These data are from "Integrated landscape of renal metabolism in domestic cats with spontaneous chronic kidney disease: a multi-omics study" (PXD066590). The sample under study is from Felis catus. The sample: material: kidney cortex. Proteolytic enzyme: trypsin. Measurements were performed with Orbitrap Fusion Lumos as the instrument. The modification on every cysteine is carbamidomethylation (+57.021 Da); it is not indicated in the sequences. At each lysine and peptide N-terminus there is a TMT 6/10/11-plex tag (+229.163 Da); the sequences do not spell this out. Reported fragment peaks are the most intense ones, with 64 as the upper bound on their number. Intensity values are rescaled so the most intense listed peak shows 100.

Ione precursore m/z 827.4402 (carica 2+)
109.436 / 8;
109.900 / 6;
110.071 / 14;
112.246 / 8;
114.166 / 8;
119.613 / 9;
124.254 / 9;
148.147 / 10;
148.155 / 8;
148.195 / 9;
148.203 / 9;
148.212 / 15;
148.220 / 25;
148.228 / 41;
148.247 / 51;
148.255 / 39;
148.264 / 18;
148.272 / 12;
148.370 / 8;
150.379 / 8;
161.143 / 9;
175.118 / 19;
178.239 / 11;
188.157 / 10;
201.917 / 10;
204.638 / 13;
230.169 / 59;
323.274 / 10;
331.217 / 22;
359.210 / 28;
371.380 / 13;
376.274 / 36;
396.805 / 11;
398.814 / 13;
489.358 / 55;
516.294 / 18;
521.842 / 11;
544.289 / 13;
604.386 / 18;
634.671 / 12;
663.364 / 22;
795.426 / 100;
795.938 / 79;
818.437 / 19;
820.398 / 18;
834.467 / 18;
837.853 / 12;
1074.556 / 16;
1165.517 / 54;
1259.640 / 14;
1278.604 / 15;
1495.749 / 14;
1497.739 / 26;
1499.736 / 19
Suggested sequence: EQGFETEDIK [high]
Mods: only the fixed ones
Bonds covered: 6 of 9
Protein: Adenosine kinase (ADK, A0ABI8A0C3)
Neutral mass: 1652.866 Da
Order not fixed by the main ion series: Q2-G3, F4-E5, T6-E7
Fragment annotation:
230.169  tag ion
489.358  y2
1165.517  b8
376.274  y1
359.210  b1
331.217  a1
818.437  precursor-H2O++
604.386  y3
516.294  a3
820.398  b5
834.467  y5
1278.604  b9
544.289  b3